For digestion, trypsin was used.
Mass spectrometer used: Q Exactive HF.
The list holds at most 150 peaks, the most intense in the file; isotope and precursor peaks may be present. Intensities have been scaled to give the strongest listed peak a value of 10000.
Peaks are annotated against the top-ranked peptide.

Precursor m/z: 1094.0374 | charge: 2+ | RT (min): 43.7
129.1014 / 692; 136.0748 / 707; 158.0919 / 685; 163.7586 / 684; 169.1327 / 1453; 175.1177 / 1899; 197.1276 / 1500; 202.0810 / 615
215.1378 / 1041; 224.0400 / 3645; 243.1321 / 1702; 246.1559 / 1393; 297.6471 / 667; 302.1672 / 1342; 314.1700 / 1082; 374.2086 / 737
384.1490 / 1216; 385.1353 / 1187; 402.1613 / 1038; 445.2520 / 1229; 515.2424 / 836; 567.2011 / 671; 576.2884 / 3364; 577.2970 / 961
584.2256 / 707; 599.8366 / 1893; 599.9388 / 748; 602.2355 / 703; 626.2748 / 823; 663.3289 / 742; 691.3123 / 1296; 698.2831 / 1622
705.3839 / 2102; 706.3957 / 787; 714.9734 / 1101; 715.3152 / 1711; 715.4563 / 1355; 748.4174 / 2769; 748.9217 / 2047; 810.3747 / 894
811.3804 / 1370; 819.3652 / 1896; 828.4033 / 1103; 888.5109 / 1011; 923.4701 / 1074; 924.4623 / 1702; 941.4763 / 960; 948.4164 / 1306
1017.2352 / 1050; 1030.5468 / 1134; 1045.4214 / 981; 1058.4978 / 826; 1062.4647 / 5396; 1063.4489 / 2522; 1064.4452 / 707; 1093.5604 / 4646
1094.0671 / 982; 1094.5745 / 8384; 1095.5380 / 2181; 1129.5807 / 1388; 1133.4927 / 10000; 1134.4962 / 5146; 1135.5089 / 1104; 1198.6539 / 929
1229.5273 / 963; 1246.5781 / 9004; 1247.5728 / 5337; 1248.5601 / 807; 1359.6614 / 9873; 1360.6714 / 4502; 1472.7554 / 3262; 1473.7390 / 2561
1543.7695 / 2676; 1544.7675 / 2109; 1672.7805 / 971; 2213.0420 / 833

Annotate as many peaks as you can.
ion	m/z
y10	1133.4927
y12	1359.6614
y11	1246.5781
y9	1062.4647
y11 isotope	1247.5728
y10 isotope	1134.4962
y12 isotope	1360.6714
y5	576.2884
y13	1472.7554
y14	1543.7695
y14 isotope	1544.7675
y1	175.1177
y7	819.3652
b7	715.3152
b2	243.1321
b9-17	924.4623
b7-17	698.2831
y2	246.1559
b8-17	811.3804
y8	948.4164
y6	691.3123
y4	445.2520
y10 2nd isotope	1135.5089
b8	828.4033
b3	314.1700
b9-18	923.4701
a2	215.1378
int. EANS	402.1613
y9-17	1045.4214
y11-17	1229.5273
y5 isotope	577.2970
b9	941.4763
b5	515.2424
b6-18	626.2748
y3	374.2086
y1-17	158.0919
int. NS	202.0810

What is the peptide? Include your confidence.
{"LEANSEAILLANEQDMAQAR": "secure, 99%"}

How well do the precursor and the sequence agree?
Theory gives m/z 1094.0391; the error is then -1.6 ppm.

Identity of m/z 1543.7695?
m/z 1543.7695 is labelled y14, which refers to the last 14 residues (AILLANEQDMAQAR), charge 1+.

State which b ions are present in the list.
b2, b3, b5, b7, b8 and b9.